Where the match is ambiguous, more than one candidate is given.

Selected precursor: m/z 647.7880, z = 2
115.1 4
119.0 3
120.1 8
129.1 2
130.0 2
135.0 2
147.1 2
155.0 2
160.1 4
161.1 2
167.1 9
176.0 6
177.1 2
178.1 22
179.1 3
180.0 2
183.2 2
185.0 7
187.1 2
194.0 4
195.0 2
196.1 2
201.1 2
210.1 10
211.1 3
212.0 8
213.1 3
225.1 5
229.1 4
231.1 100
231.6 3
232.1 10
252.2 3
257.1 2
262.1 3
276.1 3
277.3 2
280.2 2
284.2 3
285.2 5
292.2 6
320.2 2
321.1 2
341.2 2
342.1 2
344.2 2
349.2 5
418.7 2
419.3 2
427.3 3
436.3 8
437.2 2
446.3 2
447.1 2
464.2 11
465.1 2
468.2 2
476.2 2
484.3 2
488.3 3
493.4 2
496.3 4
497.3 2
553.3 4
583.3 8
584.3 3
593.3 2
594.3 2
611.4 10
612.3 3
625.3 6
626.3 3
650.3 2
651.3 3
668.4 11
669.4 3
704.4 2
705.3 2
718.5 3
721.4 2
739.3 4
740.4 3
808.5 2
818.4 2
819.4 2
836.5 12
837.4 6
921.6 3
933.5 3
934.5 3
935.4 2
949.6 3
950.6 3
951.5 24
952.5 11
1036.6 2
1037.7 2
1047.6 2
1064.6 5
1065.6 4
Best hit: DPNHFGPADLPD [99%]
Modified residues: none
Chemical formula: C57H79N15O20
Precursor error: -0.9 ppm
Intensity explained: 47%
Bonds covered: 6 of 11
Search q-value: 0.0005
Measured neutral mass: 1293.561 Da
Residues the ladder does not order: D1-H4, P7-A8, P11-D12
Peak labels:
immonium F: 120.1
y2: 231.1
y3: 344.2
a4: 436.3
b4: 464.2
b4 isotope: 465.1
a5: 583.3
b5-H2O: 593.3
b5: 611.4
b5 isotope: 612.3
b6-NH3: 651.3
b6: 668.4
b6 isotope: 669.4
b8-H2O: 818.4
b8-NH3: 819.4
b8: 836.5
b8 isotope: 837.4
b9-H2O: 933.5
b9-NH3: 934.5
b9-NH3 isotope: 935.4
b9: 951.5
b9 isotope: 952.5

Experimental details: Proteolysis was carried out with trypsin. Fragmentation method: HCD. Fragments were measured at unit resolution, so match them within 0.5 m/z.